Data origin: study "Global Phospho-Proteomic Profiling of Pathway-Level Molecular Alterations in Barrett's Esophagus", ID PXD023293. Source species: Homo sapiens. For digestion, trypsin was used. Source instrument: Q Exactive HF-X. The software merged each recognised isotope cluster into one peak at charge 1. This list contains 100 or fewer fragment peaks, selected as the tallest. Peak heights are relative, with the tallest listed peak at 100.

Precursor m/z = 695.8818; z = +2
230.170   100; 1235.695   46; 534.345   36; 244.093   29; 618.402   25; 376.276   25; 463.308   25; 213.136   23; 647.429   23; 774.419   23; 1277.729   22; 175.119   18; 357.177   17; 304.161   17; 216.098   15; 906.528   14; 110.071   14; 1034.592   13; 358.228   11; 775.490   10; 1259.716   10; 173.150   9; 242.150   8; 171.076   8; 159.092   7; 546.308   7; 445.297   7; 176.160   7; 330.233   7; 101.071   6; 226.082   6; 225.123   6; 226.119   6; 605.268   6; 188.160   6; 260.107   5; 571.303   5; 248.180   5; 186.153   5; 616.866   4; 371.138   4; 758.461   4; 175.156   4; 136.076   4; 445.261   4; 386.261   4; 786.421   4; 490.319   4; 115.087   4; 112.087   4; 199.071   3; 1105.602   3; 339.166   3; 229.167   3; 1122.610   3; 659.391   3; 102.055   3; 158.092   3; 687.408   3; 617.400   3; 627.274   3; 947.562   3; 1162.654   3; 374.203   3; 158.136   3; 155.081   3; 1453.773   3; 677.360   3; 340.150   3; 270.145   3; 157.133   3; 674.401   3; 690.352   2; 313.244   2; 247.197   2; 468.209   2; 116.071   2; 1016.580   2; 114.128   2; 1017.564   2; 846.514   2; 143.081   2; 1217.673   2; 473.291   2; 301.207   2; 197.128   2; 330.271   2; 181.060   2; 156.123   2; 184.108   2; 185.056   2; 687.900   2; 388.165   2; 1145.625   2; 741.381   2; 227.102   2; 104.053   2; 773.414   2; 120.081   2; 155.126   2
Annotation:
| m/z | ion |
|---|---|
| 376.276 | y1 |
| 463.308 | y2 |
| 534.345 | y3 |
| 647.429 | y4 |
| 775.490 | y5 |
| 906.528 | y6 |
| 1034.592 | y7 |
| 244.093 | b2 |
| 357.177 | b3 |
| 445.297 | y2-H2O |
| 758.461 | y5-NH3 |
| 1016.580 | y7-H2O |
| 1017.564 | y7-NH3 |
| 226.082 | b2-H2O |
| 339.166 | b3-H2O |
| 340.150 | b3-NH3 |
| 468.209 | b4-NH3 |
| 216.098 | a2 |
| 388.165 | internal QMQ |
| 101.071 | imm(Q) |
| 102.055 | imm(E) |
| 104.053 | imm(M) |
| 230.170 | whole tag |
Match: NELQMQLASK[TMT6plex]
Reliability: very high
Modified residues: a TMT 6/10/11-plex tag on K10
Calculated mass: 1389.7489 Da
Mass error: +0.1 ppm
Share of listed intensity explained: 44%
Protein: Rho-associated protein kinase 1 (ROCK1, Q13464)
Protein positions: 1074-1083
Precursor neutral mass: 1389.749 Da
Residues the ladder does not order: N1-E2